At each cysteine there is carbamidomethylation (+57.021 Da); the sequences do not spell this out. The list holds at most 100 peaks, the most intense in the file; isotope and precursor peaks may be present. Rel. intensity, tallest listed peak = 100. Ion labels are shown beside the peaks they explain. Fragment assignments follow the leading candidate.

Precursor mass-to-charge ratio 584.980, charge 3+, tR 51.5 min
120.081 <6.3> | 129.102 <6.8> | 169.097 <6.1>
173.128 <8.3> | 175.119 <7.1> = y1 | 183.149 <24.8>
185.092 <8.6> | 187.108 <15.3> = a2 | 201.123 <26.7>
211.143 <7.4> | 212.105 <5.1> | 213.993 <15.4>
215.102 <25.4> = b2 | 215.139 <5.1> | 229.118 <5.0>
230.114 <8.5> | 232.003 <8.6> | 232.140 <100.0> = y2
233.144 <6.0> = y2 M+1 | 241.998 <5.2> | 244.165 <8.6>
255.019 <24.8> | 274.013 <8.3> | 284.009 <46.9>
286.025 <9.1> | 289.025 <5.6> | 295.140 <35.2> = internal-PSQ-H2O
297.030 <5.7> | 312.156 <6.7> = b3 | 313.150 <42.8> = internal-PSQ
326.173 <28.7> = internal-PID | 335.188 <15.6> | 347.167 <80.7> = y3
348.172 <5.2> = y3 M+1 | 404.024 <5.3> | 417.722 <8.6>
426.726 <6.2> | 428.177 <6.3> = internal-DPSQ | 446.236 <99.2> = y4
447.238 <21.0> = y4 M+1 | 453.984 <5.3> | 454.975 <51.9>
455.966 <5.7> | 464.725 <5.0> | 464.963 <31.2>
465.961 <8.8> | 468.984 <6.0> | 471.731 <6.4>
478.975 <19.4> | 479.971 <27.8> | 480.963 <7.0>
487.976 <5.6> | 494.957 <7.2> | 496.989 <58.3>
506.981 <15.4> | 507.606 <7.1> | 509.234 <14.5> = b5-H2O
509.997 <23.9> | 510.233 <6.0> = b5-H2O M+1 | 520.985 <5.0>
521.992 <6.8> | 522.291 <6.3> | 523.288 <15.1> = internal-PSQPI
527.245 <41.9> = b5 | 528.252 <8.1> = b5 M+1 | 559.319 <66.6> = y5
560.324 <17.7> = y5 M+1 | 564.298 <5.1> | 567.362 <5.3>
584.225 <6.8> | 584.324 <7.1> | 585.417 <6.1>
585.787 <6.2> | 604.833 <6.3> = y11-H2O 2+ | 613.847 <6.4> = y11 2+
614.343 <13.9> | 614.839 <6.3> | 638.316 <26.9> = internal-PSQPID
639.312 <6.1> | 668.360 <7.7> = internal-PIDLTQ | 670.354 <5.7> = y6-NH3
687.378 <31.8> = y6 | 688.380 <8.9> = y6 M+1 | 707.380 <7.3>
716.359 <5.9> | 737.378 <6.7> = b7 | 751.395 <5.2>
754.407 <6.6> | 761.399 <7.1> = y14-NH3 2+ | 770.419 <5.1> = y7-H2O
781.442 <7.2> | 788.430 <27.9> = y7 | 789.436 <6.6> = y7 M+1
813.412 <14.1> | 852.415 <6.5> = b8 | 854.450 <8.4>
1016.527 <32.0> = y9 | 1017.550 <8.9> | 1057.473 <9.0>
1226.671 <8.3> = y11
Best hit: VDPSQPIDLTQLVN[Deamidated]GR (high)
Modified residues: deamidation on N14
Theoretical neutral mass: 1751.9054 Da
Precursor neutral mass: 1751.918 Da
Order not shown by the fragments: V1-D2, S4-Q5, P6-I7

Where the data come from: Taxonomy: Homo sapiens. Digestion protease: trypsin. The technique used to fragment the peptides was HCD.